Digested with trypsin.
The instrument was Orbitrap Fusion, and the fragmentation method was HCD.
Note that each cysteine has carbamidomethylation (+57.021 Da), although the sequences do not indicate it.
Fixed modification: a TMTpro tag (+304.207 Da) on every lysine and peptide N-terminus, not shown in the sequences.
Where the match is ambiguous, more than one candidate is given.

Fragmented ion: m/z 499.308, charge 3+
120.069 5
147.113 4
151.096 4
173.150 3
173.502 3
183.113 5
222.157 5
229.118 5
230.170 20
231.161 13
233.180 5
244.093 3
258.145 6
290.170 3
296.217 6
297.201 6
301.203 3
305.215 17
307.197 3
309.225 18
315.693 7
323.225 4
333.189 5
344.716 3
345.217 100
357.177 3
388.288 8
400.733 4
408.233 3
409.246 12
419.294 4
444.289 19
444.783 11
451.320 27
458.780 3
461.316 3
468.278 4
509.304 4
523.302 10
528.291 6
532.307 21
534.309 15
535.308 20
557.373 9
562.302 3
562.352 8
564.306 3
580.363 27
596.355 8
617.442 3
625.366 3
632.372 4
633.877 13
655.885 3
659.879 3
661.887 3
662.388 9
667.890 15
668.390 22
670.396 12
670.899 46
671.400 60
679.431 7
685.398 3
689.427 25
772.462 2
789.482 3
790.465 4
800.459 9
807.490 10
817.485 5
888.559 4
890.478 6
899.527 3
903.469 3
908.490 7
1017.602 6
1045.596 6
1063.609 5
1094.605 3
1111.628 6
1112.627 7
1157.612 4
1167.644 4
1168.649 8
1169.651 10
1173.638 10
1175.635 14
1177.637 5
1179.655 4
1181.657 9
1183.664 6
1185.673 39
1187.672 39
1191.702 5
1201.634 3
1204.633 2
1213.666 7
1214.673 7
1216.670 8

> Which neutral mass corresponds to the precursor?
Take the m/z, subtract 1.00728, multiply what remains by 3, and you get 1494.902 Da.

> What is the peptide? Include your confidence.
{"RLDQVEK": 0.98}

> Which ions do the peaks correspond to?
b1++: 231.161
tag ion: 305.215
b3++: 345.217
internal-LDQ: 357.177
b4-NH3++: 400.733
b4++: 409.246
y1: 451.320
b5++: 458.780
b1: 461.316
b6++: 523.302
b2-NH3: 557.373
y2-H2O: 562.352
y2: 580.363
y3: 679.431
b3: 689.427
y4-H2O: 789.482
y4-NH3: 790.465
b4-NH3: 800.459
y4: 807.490
b4: 817.485
b5-NH3: 899.527
a6: 1017.602
b6: 1045.596

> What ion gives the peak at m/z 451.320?
Ion: y1. m/z: 451.320. Corresponds to the last residue (K), charge 1+.

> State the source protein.
ATP synthase peripheral stalk subunit OSCP, mitochondrial (Atp5po, Q06647), residues 54 to 60; number of other genes with the same peptide: 1.

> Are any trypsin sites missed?
The enzyme failed to cut after R1, giving a count of 1.